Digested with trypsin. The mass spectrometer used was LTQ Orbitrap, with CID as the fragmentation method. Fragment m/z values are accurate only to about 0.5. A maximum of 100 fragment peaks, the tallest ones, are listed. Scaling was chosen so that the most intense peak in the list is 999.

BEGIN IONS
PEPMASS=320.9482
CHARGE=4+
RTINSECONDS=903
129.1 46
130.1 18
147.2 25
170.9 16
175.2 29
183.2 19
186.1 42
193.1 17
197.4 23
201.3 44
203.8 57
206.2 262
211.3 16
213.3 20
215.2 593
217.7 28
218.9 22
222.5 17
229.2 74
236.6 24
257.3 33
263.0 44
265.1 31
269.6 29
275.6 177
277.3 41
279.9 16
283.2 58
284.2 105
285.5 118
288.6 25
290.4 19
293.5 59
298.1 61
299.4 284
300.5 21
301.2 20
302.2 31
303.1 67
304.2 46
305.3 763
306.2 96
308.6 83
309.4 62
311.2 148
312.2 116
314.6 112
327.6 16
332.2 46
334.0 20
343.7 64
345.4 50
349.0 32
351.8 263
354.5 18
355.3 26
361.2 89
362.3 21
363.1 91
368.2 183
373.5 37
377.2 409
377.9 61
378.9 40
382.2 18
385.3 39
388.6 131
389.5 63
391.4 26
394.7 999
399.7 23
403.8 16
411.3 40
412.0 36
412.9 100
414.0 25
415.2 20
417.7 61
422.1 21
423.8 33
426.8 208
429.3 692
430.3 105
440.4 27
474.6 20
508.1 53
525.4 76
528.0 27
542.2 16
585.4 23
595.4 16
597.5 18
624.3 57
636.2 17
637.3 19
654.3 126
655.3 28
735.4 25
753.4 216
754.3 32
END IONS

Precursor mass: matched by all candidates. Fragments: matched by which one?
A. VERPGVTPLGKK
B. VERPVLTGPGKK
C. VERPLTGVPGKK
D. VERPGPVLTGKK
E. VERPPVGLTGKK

C (VERPLTGVPGKK). b and y ions that find a matching peak: 12 for A, 13 for B, 23 for C, 14 for D and 15 for E.

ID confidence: high
Matched peaks:
ion	m/z
y1	147.2
y4++	215.2
b2	229.2
y3	332.2
y10+++	351.8
b3-NH3 or b7-H2O++	368.2
b7++	377.2
b3	385.3
y11+++	394.7
b8++	426.8
y4	429.3
y4 iso1	430.3
y6	585.4
b7	753.4
b7 iso1	754.3